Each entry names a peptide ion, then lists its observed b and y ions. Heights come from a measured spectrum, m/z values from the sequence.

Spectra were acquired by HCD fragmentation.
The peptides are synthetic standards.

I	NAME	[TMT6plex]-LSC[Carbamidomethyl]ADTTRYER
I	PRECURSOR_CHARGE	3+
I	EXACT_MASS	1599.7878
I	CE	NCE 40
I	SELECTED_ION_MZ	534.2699
m/z (Th)	Rel. Int. [%]	annotation
175.119	100	y1
413.214	89	y6++
776.381	58	b5
590.317	38	b3
430.286	32	b2
467.225	29	y3
343.254	24	b1
629.778	20	y10++
661.354	12	b4
713.845	12	b10++
304.162	9	y2
567.792	9	b8++
623.326	7	y4
312.167	6	y4++
586.262	6	y9++
825.421	6	y6
877.429	6	b6
362.690	4	y5++
470.728	3	y7++
506.246	3	y8++
978.476	3	b7
940.448	2	y7

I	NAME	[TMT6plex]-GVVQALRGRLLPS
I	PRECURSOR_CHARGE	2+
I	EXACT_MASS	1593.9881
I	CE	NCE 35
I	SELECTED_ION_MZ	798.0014
m/z (Th)	Rel. Int. [%]	annotation
798.494	100	y7
203.103	5	y2
583.870	5	b9++
696.954	5	b11++
386.260	4	b2
745.480	4	b12++
485.328	3	b3
287.192	2	b1
613.387	2	b4
640.412	2	b10++
642.393	2	y6
684.424	2	b5

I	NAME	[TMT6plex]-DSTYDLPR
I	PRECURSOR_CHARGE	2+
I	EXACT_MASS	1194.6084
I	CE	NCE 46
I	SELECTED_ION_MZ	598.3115
m/z (Th)	Rel. Int. [%]	annotation
175.119	100	y1
385.256	90	y3
811.367	78	b5
272.172	54	y2
533.277	49	b3
345.197	41	b1
432.229	21	b2
696.340	18	b4
851.426	15	y7
663.346	4	y5

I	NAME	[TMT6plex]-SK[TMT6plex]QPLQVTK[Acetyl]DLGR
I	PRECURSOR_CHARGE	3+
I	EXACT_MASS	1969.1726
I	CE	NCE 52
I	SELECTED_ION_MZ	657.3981
m/z (Th)	Rel. Int. [%]	annotation
345.224	100	y3
175.119	75	y1
401.763	58	b3++
317.202	29	b1
337.734	28	b2++
232.140	18	y2
506.831	13	b5++
460.251	8	y4
570.861	8	b6++
450.289	6	b4++
674.460	5	b2
731.405	5	y6
802.519	5	b3
630.357	4	y5
830.473	3	y7
1168.668	2	y10
958.532	1	y8
1012.656	1	b5

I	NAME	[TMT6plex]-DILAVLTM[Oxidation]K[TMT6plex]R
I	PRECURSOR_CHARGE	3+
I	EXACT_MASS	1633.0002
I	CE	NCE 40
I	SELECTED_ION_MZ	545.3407
m/z (Th)	Rel. Int. [%]	annotation
642.402	100	b4
741.471	64	b5
571.365	47	b3
345.197	40	b1
175.119	34	y1
458.281	31	b2
266.692	18	y2++
854.555	10	b6
588.870	4	y8++
645.412	4	y9++
730.452	4	b9++
955.603	4	b7
340.210	1	y3++
447.276	1	y5++
496.810	1	y6++
532.328	1	y7++
780.460	1	y4

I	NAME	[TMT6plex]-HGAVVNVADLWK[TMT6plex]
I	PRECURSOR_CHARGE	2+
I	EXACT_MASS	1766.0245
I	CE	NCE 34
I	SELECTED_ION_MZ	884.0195
m/z (Th)	Rel. Int. [%]	annotation
675.439	100	y3
367.229	82	b1
376.276	73	y1
495.288	73	b3
594.356	73	b4
1092.600	64	b9
562.355	45	y2
861.503	45	y5
1400.810	45	y11
693.424	36	b5
807.467	36	b6
1074.615	36	y7
1173.683	36	y8
424.251	27	b2
790.466	27	y4
906.536	27	b7
960.572	18	y6
977.573	18	b8
1205.684	18	b10
1272.751	18	y9
1343.788	9	y10

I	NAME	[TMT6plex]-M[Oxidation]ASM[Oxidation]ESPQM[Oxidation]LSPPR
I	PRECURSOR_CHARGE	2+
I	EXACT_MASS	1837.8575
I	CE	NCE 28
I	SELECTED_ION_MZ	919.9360
m/z (Th)	Rel. Int. [%]	annotation
369.224	100	y3
377.206	49	b1
456.257	31	y4
941.487	30	y8
811.353	28	b5
1028.519	28	y9
448.243	21	b2
898.385	21	b6
535.275	16	b3
175.119	10	y1
682.310	10	b4
569.341	8	y5
716.376	8	y6
1157.562	8	y10
1470.648	8	b11
1462.667	7	y13
272.172	5	y2
1391.629	5	y12
844.435	3	y7
1123.496	3	b8

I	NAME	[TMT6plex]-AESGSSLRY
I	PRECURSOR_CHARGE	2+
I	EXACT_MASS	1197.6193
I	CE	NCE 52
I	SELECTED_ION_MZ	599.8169
m/z (Th)	Rel. Int. [%]	annotation
574.303	100	b4
430.250	90	b2
661.335	81	b5
301.207	67	b1
517.282	62	b3
748.367	30	b6
861.452	12	b7
182.081	11	y1
338.182	11	y2
769.384	9	y7
451.266	7	y3
538.298	4	y4

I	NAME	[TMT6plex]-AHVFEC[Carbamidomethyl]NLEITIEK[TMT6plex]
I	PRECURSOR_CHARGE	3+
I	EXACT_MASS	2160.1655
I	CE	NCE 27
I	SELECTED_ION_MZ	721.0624
m/z (Th)	Rel. Int. [%]	annotation
665.327	100	b9++
719.450	66	y4
544.263	59	b7++
505.318	56	y2
600.805	56	b8++
618.402	31	y3
832.534	25	y5
376.276	21	y1
961.577	14	y6
487.242	13	b6++
537.335	9	b3
772.392	8	b11++
407.226	7	b5++
684.403	7	b4
813.446	7	b5
438.266	4	b2
1329.646	4	b9
1087.519	3	b7
309.705	2	y3++
342.705	2	b4++
360.229	2	y4++
416.771	2	y5++
973.476	2	b6
1074.661	2	y7
1200.603	2	b8
269.171	1	b3++
893.456	1	b13++

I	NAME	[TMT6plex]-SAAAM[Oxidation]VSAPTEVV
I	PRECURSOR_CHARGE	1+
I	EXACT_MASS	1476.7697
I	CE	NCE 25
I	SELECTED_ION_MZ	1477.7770
m/z (Th)	Rel. Int. [%]	annotation
934.487	100	b8
776.417	37	b6
1360.698	31	b12
863.449	30	b7
1261.630	19	b11
677.349	18	b5
530.314	9	b4
544.298	8	y5
459.276	5	b3
1132.587	5	b10
615.335	4	y6
388.239	3	b2

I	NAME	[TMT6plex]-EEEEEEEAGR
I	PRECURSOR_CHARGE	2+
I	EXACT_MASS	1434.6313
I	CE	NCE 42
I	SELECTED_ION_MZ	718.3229
m/z (Th)	Rel. Int. [%]	annotation
303.178	100	y3
175.119	73	y1
746.341	66	b4
875.383	63	b5
359.213	57	b1
488.255	44	b2
819.348	41	y7
617.298	40	b3
561.263	38	y5
1077.433	37	y9
1004.426	34	b6
432.220	29	y4
1261.527	29	b9
1133.468	28	b7
948.391	26	y8
690.305	23	y6

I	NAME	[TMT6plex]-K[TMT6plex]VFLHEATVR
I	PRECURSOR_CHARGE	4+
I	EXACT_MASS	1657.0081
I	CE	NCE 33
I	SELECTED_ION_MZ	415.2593
m/z (Th)	Rel. Int. [%]	annotation
473.828	100	b4++
417.286	87	b3++
446.272	38	y4
575.315	35	y5
343.752	17	b2++
175.119	15	y1
375.235	15	y3
404.922	12	b6+++
542.358	12	b5++
356.690	11	y6++
361.908	10	b5+++
712.374	5	y6
274.187	4	y2
428.601	4	b7+++
294.218	3	b1++
188.121	2	y3++
495.306	2	b9+++
833.565	2	b3
606.879	1	b6++
946.649	1	b4

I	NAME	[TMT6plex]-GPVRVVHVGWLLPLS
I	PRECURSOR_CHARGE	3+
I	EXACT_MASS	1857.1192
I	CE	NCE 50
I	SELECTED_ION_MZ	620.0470
m/z (Th)	Rel. Int. [%]	annotation
487.809	100	b7++
565.853	73	b9++
110.071	41	imm H
537.343	22	b8++
419.279	20	b6++
320.211	17	b4++
316.187	12	y3
658.893	12	b10++
219.134	10	y2
287.192	10	b1
974.610	9	b7
483.313	7	b3
369.745	6	b5++
837.551	6	b6
1130.700	5	b9
639.414	4	b4
738.482	4	b5
715.435	3	b11++
106.050	2	y1
384.244	1	b2
1073.678	1	b8